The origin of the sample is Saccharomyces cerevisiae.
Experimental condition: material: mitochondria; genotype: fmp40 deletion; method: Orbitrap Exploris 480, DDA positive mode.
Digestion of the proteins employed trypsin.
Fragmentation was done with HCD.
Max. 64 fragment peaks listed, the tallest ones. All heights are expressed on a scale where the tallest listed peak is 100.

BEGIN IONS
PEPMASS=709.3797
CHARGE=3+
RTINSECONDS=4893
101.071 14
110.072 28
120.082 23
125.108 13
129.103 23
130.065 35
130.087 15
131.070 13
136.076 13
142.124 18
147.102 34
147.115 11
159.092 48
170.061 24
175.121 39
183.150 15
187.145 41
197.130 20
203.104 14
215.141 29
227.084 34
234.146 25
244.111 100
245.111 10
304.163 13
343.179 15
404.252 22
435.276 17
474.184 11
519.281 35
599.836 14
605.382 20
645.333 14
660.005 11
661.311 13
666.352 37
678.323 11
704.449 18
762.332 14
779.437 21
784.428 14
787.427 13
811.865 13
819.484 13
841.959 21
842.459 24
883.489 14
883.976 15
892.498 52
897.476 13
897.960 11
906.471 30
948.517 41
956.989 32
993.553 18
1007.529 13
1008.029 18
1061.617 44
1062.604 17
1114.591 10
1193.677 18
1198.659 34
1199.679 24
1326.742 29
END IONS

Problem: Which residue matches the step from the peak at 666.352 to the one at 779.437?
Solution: Gap: 113.085 | Match: leucine or isoleucine (L/I) | Residue mass: 113.084

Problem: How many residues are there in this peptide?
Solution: 19 amino acid residues.

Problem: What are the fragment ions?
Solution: 147.115 = y1 +K, 234.146 = y2 +S, 404.252 = y4 +GL, 519.281 = y5 +N[+0.9840], 666.352 = y6 +F, 779.437 = y7 +L, 993.553 = y9 +TI, 1193.677 = y11 +SI, 787.427 = y14^2 +DQH, 892.498 = y16^2 +PI, 244.111 = b2 +WG, 343.179 = b3 +V, 129.103 = y1-H2O, 130.087 = y1-NH3, 883.489 = y16-H2O^2, 883.976 = y16-NH3^2, 678.323 = internal PIDQHS, 101.071 = imm Q, 110.072 = imm H, 120.082 = imm F, 159.092 = imm W

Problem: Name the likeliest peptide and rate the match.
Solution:
  WGVPIDQHSITILFN[+0.9840]GLSK (prob. 0.90)

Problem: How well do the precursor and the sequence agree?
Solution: The expected m/z is 709.3809, making the error -1.7 ppm.